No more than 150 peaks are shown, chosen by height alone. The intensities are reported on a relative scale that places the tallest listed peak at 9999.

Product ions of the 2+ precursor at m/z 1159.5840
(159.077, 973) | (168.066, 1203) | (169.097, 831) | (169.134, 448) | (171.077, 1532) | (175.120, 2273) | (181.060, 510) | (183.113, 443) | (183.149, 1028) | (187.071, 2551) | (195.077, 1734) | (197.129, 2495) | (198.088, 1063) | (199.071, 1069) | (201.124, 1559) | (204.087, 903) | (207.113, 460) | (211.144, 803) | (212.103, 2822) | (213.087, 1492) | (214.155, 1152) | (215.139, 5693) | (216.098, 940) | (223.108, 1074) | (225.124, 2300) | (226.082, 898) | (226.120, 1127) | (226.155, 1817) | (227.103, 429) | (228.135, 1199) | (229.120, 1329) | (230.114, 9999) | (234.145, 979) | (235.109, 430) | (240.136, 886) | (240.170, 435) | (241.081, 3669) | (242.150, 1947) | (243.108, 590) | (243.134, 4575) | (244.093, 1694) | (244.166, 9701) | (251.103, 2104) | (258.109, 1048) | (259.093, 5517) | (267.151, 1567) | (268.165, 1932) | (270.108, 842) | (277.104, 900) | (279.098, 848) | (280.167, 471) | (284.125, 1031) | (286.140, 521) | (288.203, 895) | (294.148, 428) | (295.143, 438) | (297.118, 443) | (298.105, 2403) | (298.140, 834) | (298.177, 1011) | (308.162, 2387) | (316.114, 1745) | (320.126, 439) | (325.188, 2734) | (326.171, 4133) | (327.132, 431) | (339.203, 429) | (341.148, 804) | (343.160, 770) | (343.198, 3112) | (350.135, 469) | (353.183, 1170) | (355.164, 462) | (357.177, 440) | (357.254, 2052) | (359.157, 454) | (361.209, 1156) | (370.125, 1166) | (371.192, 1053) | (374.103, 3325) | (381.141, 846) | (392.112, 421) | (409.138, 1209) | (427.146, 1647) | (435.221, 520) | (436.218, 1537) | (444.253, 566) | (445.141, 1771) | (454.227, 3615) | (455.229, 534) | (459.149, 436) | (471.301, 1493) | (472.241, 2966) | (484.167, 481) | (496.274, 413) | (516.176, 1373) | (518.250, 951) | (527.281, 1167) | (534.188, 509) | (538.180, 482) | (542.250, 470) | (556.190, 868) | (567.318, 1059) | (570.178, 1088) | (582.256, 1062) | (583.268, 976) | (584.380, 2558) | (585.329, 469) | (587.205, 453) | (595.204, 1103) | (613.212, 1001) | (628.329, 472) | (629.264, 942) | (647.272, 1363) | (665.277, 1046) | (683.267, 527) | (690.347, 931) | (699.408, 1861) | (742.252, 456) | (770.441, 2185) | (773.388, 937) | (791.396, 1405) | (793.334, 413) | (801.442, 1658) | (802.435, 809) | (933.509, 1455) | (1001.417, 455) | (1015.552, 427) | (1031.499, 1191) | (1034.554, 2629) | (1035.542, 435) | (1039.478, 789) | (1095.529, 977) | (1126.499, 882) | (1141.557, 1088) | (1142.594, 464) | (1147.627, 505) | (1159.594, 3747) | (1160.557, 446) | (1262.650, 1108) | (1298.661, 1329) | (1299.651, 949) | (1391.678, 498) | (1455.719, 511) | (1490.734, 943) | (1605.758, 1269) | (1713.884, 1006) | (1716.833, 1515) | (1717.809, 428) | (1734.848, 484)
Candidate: EITQIQDNNDITYADLNLPK - 0.99
Mods: none
Calculated mass: 2317.1438 Da
Error: +4.2 ppm
Explained intensity: 32%
Backbone bonds with an ion: 15 of 19
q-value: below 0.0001
From protein: Ig-like domain-containing protein (SIRPA, A0ABI8ALJ4)
Location: 426-445
Taxon: Felis catus
Precursor neutral mass: 2317.153 Da
Matched peaks:
- 215.14: a_2
- 225.12: b_2-H2O
- 226.16: y_2-H2O
- 243.13: b_2
- 244.17: y_2
- 325.19: int(NLP)
- 326.17: b_3-H2O
- 343.16: int(NDI)
- 343.20: int(ITQ)
- 350.14: int(YAD)
- 357.18: int(IQD)
- 357.25: y_3
- 454.23: b_4-H2O
- 455.23: b_4-H2O M+1
- 459.15: int(DNND)
- 471.30: y_4
- 472.24: b_4
- 567.32: b_5-H2O
- 584.38: y_5
- 585.33: b_5
- 699.41: y_6
- 770.44: y_7
- 933.51: y_8
- 1034.55: y_9
- 1039.48: b_9-NH3
- 1147.63: y_10
- 1262.65: y_11
- 1490.73: y_13
- 1605.76: y_14
- 1716.83: y_15-NH3

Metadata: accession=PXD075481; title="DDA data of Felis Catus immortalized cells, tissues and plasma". Source organism: Felis catus. The sample: material: brain tissue; health: healthy. Enzyme used for proteolysis: trypsin. The spectra come from Q Exactive HF, and fragmentation was by HCD.